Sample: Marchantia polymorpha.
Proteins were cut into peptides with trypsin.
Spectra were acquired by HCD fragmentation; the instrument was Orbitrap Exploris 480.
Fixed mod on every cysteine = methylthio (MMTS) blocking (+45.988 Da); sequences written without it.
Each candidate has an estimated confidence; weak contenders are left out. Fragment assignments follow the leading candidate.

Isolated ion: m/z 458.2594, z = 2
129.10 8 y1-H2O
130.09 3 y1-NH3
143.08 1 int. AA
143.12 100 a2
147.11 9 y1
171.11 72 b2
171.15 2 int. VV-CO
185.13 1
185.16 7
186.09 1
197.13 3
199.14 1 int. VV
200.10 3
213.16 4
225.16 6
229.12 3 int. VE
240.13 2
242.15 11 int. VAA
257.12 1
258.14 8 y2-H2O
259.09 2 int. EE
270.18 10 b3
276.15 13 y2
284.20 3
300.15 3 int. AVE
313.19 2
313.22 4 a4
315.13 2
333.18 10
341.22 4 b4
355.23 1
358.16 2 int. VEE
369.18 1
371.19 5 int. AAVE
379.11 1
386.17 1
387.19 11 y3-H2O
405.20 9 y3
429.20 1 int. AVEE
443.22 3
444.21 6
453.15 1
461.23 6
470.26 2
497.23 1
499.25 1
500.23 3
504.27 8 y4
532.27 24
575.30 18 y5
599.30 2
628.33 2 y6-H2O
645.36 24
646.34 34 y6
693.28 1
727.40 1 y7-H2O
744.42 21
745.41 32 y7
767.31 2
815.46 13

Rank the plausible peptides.
* AVVAAVEEK (prob. 99%)

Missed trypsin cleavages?
Zero missed sites.

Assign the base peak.
What appears at m/z 143.12 is a2, namely the first 2 residues (AV), charge 1+, minus CO.

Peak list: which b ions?
b2, b3 and b4.

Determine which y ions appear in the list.
y1, y2, y3, y4, y5, y6 and y7.